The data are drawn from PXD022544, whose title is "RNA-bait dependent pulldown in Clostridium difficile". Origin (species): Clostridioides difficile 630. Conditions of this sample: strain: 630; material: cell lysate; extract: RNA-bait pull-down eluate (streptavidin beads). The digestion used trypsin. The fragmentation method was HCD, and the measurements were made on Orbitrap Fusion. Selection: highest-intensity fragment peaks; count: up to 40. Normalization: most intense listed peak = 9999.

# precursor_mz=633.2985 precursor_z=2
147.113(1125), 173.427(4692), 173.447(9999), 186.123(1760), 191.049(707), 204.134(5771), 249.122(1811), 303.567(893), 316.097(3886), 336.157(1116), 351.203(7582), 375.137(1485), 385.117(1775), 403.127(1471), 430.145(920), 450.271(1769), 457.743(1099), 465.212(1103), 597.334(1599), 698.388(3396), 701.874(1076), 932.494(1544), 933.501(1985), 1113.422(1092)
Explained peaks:
351.203 → y3
204.134 → y2
316.097 → b3-H2O
698.388 → y6
249.122 → internal FT
450.271 → y4
186.123 → y2-H2O
597.334 → y5
932.494 → y8
403.127 → b4-H2O
147.113 → y1
336.157 → internal SFT
457.743 → y8-H2O^2
Rank 1: EGM(+15.99)SFTFVFGK (0.99)
Mods: oxidation on M3
Molecular formula: C59H84N12O17S
Monoisotopic mass: 1264.5798 Da
Precursor error: +2.1 ppm
Explained intensity: 57%
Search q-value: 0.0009
Protein match: ATP-dependent RNA helicase CshA (CD630_07610, Q189V7)
Protein positions: 340-350
Organism: Clostridioides difficile
Measured neutral mass: 1264.582 Da